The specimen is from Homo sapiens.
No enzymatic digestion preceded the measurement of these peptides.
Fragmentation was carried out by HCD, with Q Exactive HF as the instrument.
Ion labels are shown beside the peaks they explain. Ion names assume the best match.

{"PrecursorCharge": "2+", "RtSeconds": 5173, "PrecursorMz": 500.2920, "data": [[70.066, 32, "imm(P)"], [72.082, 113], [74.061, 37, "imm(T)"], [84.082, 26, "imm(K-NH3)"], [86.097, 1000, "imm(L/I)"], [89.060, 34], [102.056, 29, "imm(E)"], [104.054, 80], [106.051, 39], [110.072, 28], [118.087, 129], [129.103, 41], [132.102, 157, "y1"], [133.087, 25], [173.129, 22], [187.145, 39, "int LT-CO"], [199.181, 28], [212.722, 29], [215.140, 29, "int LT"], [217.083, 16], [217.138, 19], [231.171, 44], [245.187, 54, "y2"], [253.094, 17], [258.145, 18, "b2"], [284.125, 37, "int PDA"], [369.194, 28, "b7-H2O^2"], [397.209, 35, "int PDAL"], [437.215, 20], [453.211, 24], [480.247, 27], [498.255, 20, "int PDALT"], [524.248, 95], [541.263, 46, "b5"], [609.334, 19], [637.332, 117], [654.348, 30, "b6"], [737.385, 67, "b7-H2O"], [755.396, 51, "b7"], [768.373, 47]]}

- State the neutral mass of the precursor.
  It comes to 998.569 Da, via (m/z − 1.00728) × 2.

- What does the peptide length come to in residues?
  Residues: 9.

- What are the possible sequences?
  KEPDALTLL
Match confidence: 99%

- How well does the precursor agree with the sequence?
  Against the calculated m/z of 500.2897, the error is +4.6 ppm.